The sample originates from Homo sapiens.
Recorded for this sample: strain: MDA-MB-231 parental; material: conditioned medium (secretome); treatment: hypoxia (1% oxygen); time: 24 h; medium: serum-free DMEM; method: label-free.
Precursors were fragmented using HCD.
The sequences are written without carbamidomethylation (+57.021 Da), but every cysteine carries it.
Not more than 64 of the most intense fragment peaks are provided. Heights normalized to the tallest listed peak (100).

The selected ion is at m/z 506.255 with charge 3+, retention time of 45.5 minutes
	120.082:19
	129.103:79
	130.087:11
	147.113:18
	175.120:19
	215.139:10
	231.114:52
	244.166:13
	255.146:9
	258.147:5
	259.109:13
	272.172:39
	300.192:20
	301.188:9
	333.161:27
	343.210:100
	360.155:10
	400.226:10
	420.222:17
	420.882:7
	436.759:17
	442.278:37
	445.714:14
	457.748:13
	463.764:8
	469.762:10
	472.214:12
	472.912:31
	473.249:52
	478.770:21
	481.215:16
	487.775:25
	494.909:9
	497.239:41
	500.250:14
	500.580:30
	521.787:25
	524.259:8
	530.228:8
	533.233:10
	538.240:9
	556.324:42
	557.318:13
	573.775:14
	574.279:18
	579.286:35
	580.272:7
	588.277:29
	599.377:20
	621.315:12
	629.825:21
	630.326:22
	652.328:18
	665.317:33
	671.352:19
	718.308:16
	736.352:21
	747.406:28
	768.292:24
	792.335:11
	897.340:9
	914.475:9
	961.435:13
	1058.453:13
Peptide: (pyro)-QFTDKDKDNVAPR
Match probability: 90%
PTMs: cyclisation to pyroglutamate on the N-terminus | Formula: C65H101N19O23 | Calculated monoisotopic mass: 1515.7318 Da | Cleavages seen: 11 of 12 | Organism: Homo sapiens | Neutral mass: 1515.743 Da | Order taken from the database: Q1-F2
Peak assignments:
120.08: immonium F
175.12: y1
231.11: a2
255.15: y2-NH3
259.11: b2
272.17: y2
343.21: y3
360.16: b3
400.23: y7++
420.22: y11+++
442.28: y4
472.21: b8-H2O++
481.22: b8++
500.25: precursor-H2O+++
500.58: precursor-NH3+++
521.79: y9++
538.24: b9++
556.32: y5
621.32: y11-NH3++
629.83: y11++
630.33: y11++ 13C
671.35: y6
718.31: b6
914.48: y8
961.44: b8
1058.45: b9-NH3